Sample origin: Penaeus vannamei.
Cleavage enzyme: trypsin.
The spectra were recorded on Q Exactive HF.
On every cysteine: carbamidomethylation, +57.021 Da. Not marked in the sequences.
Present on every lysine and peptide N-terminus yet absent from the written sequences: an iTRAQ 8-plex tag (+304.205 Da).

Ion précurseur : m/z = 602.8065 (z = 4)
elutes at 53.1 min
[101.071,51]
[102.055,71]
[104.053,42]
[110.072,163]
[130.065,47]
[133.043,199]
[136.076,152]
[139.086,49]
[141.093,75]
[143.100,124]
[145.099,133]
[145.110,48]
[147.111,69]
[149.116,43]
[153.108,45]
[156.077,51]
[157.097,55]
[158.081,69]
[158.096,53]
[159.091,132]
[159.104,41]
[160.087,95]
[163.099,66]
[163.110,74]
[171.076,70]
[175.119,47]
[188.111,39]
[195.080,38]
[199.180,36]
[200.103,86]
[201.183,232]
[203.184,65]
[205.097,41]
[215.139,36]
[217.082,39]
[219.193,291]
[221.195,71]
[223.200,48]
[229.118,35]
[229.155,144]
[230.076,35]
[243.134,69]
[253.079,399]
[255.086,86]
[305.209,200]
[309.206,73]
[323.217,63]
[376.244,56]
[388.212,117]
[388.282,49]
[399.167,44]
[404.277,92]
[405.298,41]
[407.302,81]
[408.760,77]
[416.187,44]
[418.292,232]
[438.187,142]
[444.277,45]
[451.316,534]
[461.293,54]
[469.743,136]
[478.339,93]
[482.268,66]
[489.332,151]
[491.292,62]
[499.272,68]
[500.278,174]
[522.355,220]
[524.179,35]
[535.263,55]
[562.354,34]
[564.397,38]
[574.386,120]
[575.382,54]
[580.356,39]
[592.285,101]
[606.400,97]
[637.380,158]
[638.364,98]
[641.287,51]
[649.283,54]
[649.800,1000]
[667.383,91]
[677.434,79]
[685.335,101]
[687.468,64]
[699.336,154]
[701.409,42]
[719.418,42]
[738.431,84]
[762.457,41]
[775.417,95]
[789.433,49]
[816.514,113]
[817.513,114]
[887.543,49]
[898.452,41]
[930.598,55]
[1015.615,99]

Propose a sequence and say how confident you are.
WFHYMNDVLCTDAK
Conf.: confident

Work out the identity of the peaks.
{"imm M": 104.053, "imm H": 110.072, "imm C(cam)": 133.043, "imm Y": 136.076, "imm W": 159.091, "b3++": 388.212, "y1": 451.316, "b4++": 469.743, "b1": 491.292, "y2": 522.355, "internal YMND": 524.179, "b5++": 535.263, "b6++": 592.285, "y3": 637.380, "b2": 638.364, "b7-NH3++": 641.287, "b7++": 649.800, "b8++": 699.336, "y4": 738.431, "b3": 775.417, "y5": 898.452}